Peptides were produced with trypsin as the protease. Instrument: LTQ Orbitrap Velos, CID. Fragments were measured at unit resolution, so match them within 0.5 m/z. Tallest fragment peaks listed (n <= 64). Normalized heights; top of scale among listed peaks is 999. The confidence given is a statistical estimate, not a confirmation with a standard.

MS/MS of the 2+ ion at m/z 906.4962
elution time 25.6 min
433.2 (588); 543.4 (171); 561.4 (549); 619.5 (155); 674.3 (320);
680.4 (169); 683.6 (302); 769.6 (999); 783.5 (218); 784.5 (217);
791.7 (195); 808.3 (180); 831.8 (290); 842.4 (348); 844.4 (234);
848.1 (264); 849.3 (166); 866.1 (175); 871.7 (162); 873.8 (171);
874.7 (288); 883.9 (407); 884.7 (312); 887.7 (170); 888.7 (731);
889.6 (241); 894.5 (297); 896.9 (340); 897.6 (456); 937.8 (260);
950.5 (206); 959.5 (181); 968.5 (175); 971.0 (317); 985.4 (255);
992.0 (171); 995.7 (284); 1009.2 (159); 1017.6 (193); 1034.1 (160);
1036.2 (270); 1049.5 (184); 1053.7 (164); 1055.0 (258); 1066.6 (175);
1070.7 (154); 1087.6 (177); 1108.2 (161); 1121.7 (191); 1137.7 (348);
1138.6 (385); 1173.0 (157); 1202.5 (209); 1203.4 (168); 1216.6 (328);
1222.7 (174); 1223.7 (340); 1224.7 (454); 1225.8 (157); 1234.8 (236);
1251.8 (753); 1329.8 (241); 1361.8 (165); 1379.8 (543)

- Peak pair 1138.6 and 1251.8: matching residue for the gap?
  Measured gap 113.2 versus residue mass 113.1: a match to leucine or isoleucine (L/I).

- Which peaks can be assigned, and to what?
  {"433.2": "y3 +PWM", "561.4": "y4 +K", "674.3": "y5 +I", "844.4": "y7 +GI", "959.5": "y8 +D", "1087.6": "y9 +Q", "1216.6": "y10 +E", "1329.8": "y11 +L", "842.4": "y15++", "968.5": "b9", "1138.6": "b11 +GI", "1251.8": "b12 +I", "1379.8": "b13 +K", "543.4": "y4-H2O", "950.5": "b9-H2O", "1361.8": "b13-H2O", "897.6": "prec-H2O++"}

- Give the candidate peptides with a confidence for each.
  QGALLLEQDGIIKPWM (0.99)

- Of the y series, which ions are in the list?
  y3, y4, y5, y7, y8, y9, y10, y11 and y15.